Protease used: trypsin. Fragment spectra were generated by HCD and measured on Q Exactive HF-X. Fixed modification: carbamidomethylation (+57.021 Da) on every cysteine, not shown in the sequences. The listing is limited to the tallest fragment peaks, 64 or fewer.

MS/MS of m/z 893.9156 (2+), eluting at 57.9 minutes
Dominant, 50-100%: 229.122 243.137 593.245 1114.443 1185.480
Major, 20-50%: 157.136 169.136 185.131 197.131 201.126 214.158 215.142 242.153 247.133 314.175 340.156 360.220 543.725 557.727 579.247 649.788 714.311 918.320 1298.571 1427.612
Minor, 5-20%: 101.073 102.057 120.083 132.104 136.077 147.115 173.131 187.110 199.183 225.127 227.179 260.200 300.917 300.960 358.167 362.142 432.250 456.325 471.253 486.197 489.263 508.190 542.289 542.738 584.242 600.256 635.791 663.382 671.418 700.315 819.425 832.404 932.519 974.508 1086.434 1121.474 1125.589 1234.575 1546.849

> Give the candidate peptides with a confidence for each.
{"DVM[Oxidation]GSDHCPVALEIDL": "near certain, 99%"}

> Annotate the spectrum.
132.104 -> y1 | 247.133 -> y2 | 360.220 -> y3 | 489.263 -> y4 | 362.142 -> b3 | 918.320 -> b8 | 508.190 -> b9(2+) | 1114.443 -> b10 | 557.727 -> b10(2+) | 1185.480 -> b11 | 593.245 -> b11(2+) | 1298.571 -> b12 | 649.788 -> b12(2+) | 1427.612 -> b13 | 714.311 -> b13(2+) | 229.122 -> y2-H2O | 471.253 -> y4-H2O | 584.242 -> b11-H2O(2+) | 1234.575 -> b12-CH4SO | 187.110 -> a2 | 157.136 -> AL-CO internal | 169.136 -> PV-CO internal | 185.131 -> AL internal | 197.131 -> PV internal | 215.142 -> LE-CO internal | 225.127 -> LE-H2O internal | 243.137 -> LE internal | 314.175 -> ALE internal | 340.156 -> EID-H2O internal | 358.167 -> EID internal | 102.057 -> imm E